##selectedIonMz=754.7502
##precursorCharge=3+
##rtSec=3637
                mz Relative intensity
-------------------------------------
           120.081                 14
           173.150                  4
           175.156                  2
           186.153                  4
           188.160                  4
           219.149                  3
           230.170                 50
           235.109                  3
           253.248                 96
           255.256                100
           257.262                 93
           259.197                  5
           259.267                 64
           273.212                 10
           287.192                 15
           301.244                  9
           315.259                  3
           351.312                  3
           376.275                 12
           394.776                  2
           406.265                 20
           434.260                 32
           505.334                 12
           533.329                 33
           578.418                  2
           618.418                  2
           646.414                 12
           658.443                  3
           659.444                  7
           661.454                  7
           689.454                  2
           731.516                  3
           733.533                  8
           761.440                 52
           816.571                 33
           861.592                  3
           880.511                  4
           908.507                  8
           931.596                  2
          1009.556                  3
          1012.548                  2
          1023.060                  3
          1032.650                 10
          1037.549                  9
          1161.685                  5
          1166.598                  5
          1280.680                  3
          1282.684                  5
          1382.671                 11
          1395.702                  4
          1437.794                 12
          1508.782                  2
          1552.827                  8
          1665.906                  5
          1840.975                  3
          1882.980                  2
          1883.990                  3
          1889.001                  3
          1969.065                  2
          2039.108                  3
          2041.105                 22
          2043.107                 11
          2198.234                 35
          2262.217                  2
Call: (+229.16)-GFVIDFEETDM(+15.99)K(+229.16)K(+229.16) (99%)
Modifications: a TMT 6/10/11-plex tag on the N-terminus, oxidation on M11, a TMT 6/10/11-plex tag on K12 and a TMT 6/10/11-plex tag on K13 | Chemical formula: C94[13C]12H167N18[15N]3O30S | Intensity explained: 42% | Bond coverage: 11 of 12 | Protein's organism: Pisum sativum
Interpreted peaks: F immonium (120.081); intact tag (230.170); a1 (259.197); b1 (287.192); y1 (376.275); a2 (406.265); b2 (434.260); a3 (505.334); b3 (533.329); a4 (618.418); b4 (646.414); y2 (733.533); b5 (761.440); y3-CH4SO (816.571); a6 (880.511); b6 (908.507); y4-CH4SO (931.596); a7 (1009.556); y5-CH4SO (1032.650); b7 (1037.549); y6-CH4SO (1161.685); b8 (1166.598); b10 (1382.671); y8-CH4SO (1437.794); y9-CH4SO (1552.827); y10-CH4SO (1665.906); precursor (2262.217)

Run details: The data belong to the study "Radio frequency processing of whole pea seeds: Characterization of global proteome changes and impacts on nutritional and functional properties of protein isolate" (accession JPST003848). The sample was obtained from Lathyrus oleraceus subsp. oleraceus. Sample details: material: seed protein isolate. The digesting enzyme was trypsin. Note that the instrument was Q Exactive.